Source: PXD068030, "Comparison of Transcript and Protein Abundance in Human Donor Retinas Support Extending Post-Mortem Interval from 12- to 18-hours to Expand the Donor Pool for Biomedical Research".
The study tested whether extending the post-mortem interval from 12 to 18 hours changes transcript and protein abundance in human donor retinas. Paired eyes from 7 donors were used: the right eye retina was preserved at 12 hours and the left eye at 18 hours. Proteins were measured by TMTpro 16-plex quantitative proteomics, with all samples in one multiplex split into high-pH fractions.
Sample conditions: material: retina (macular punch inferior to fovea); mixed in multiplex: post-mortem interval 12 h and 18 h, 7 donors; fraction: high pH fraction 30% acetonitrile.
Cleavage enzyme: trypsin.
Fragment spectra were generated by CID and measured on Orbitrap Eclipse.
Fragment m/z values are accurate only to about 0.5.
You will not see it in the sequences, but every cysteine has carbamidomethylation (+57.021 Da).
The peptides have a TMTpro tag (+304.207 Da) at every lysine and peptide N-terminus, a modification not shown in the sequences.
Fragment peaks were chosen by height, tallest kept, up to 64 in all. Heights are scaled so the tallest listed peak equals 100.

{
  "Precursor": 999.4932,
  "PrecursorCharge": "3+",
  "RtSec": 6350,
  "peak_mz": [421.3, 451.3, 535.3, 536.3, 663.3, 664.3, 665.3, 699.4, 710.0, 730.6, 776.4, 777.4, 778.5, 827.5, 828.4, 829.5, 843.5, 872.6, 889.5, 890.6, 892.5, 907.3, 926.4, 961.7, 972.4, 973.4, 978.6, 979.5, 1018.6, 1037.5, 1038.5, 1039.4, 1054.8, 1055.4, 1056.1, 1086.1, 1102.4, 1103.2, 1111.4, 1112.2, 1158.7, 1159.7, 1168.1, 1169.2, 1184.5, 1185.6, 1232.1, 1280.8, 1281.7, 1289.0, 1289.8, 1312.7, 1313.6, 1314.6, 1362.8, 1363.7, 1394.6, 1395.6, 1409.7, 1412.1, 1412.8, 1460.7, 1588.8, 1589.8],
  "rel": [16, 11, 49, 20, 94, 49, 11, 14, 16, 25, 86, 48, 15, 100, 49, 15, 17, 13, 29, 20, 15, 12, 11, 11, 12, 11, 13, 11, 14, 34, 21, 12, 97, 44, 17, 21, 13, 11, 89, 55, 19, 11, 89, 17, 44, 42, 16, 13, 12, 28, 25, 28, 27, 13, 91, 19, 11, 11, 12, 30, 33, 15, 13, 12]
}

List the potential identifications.
1. SCFQPLFQFEDM[Oxidation]QEIIQNFVR | 99%

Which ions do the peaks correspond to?
827.5 → b4
1054.8 → b14++
663.3 → y5
1111.4 → b15++
776.4 → y6
664.3 → y5 iso1
828.4 → b4 iso1
535.3 → y4
777.4 → y6 iso1
1184.5 → b7
1037.5 → b6
889.5 → y7
1312.7 → b8
1313.6 → b8 iso1
1038.5 → b6 iso1
536.3 → y4 iso1
890.6 → y7 iso1
1158.7 → b16-H2O++
421.3 → y3
1018.6 → y8
699.4 → b3
1588.8 → b10
1589.8 → b10 iso1
907.3 → y14++ or b5-NH3

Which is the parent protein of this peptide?
Protein NDRG2 (NDRG2, Q9UN36), residues 77 to 97.